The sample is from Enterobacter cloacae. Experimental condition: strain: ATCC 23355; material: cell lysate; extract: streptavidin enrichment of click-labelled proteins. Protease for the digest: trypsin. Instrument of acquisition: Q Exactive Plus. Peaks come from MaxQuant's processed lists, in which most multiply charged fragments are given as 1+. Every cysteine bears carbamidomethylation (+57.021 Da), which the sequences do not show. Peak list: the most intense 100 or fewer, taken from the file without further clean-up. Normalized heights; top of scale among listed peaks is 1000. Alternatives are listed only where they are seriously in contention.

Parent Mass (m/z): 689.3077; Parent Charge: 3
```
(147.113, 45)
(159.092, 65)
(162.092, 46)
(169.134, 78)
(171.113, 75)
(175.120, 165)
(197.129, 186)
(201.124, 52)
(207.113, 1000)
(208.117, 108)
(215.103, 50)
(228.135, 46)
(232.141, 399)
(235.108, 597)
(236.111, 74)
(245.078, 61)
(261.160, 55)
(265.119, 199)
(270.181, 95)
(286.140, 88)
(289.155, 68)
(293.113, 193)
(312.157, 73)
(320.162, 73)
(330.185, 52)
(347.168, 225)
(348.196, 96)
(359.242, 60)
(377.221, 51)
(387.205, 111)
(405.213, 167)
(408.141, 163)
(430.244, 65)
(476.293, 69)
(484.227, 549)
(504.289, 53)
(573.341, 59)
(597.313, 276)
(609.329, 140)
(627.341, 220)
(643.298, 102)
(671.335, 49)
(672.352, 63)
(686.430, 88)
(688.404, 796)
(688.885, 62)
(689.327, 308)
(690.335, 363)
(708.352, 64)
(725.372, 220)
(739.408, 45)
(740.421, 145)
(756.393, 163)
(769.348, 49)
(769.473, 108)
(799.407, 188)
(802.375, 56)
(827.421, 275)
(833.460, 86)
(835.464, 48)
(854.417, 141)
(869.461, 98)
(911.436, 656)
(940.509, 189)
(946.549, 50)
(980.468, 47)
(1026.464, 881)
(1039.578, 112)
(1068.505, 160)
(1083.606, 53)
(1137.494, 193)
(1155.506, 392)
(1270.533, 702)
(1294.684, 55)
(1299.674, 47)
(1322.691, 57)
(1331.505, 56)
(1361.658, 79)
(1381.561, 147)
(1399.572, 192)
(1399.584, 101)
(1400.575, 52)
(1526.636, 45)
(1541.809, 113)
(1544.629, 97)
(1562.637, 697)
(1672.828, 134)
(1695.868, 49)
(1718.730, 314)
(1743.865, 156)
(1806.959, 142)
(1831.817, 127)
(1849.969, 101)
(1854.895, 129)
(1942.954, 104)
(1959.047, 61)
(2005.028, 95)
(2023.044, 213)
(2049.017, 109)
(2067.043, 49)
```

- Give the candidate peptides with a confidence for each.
  SFLGVYEDEN(deam)GEQIHDGR
Confidence: almost certain
Other contenders: n/a

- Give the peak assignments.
  y1 175.120, y2 232.141, y3 347.168, y4 484.227, y5 597.313, y6 725.372, y7 854.417, y8 911.436, y9 1026.464, y11 1270.533, y12 1399.572, y13 1562.637, y15 1718.730, y16 1831.817, b2 235.108, b3 348.196, b4 405.213, b5 504.289, y12-H2O 1381.561, y13-H2O 1544.629, b3-H2O 330.185, b4-H2O 387.205, a2 207.113, a4 377.221, int(LG) 171.113, int(ED) 245.078, int(FL) 261.160, int(YE-CO) 265.119, int(LGV) 270.181, int(YE) 293.113, int(GVY) 320.162, int(YED) 408.141, a2 13C 208.117, b2 13C 236.111, y12 13C 1400.575

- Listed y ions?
  y1, y2, y3, y4, y5, y6, y7, y8, y9, y11, y12, y13, y15 and y16.

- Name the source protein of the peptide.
  Anaerobic ribonucleoside-triphosphate reductase (DM877_09170, A0A4Q2EAK3), residues 386 to 403 (not unique: other genes encoding it, 6).

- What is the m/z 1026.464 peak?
  The peak at m/z 1026.464 belongs to y9, i.e. the last 9 residues (NGEQIHDGR), charge 1+.

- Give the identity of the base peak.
  m/z 207.113: a2, the first 2 residues (SF), charge 1+, minus CO.